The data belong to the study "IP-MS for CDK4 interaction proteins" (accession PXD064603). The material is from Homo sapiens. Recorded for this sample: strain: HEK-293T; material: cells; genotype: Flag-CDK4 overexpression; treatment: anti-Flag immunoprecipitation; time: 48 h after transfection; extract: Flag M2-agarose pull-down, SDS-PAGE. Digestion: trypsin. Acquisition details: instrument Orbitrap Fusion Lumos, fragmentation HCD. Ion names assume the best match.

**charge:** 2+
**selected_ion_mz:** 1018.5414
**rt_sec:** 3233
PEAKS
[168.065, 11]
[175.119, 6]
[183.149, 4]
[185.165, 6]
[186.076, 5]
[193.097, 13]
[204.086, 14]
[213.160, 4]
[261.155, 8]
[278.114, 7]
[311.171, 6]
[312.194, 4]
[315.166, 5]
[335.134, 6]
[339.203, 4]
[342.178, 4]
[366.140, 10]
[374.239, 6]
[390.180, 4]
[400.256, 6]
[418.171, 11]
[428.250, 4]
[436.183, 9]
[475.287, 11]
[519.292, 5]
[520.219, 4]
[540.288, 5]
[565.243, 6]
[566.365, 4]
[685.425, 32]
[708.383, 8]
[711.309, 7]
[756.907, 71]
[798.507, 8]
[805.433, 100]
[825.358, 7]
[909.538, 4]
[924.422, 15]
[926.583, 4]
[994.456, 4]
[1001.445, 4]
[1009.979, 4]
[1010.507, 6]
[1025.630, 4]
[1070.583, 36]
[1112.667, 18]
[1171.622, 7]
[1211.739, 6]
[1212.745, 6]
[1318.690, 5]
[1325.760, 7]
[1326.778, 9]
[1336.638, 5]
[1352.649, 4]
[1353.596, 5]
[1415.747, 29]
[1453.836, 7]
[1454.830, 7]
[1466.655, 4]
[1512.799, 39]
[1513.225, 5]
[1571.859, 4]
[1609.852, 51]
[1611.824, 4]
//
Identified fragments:
  261.155 y2 +NK
  374.239 y3 +L
  475.287 y4 +T
  685.425 y6 +PI
  798.507 y7 +L
  1025.630 y9 +VQ
  1112.667 y10 +S
  1211.739 y11 +V
  1453.836 y13 +QN
  278.114 b2 +(+57.02)-YG
  335.134 b3 +G
  436.183 b4 +T
  711.309 b6 +FQ
  825.358 b7 +N
  924.422 b8 +V
  909.538 y8-NH3
  418.171 b4-H2O
  565.243 b5-H2O
  193.097 a1
  312.194 internal PIT
  315.166 internal SVQ
  339.203 internal QLP
  342.178 internal QNV
  390.180 internal FQN
  428.250 internal SVQL
  1212.745 y11 M+1
  1454.830 y13 M+1
Top hit: (+57.02)-YGGTFQNVSVQLPITLNK, probability 0.75